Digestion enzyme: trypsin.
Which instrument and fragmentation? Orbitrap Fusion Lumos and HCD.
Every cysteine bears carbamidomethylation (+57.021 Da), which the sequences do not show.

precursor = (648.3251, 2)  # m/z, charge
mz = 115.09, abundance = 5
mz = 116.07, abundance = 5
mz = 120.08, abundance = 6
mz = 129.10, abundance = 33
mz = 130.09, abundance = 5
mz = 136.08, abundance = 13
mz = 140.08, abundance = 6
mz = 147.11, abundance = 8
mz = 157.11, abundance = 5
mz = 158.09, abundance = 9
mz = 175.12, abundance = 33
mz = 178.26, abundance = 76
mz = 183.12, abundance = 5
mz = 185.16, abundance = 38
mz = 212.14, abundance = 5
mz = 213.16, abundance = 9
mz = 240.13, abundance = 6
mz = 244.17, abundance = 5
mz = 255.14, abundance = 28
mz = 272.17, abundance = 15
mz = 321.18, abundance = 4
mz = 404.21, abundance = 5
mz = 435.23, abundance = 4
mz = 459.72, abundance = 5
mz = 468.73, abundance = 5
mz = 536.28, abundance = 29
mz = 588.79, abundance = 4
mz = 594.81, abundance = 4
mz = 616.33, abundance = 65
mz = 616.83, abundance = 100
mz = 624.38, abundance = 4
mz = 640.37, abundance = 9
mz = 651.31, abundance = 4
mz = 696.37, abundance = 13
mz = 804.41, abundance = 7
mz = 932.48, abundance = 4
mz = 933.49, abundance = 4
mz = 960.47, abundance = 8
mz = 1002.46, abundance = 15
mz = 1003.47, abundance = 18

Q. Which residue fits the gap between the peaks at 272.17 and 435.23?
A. A gap of 163.06 fits tyrosine (Y), residue mass 163.06.

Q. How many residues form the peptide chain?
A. 10 residues long.

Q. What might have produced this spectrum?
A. VIM[+15.9949]ERDTYPR, confident, 99%

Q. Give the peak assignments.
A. imm(Y) (136.08) | y1-H2O (157.11) | y1-NH3 (158.09) | y1 (175.12) | a2 (185.16) | b2 (213.16) | y2-NH3 (255.14) | y2 (272.17) | y6++ (404.21) | y3 (435.23) | y7-H2O++ (459.72) | y7++ (468.73) | y4 (536.28) | precursor-CH4SO++ (616.33) | y5 (651.31) | b6-CH4SO (696.37) | b8-CH4SO (960.47)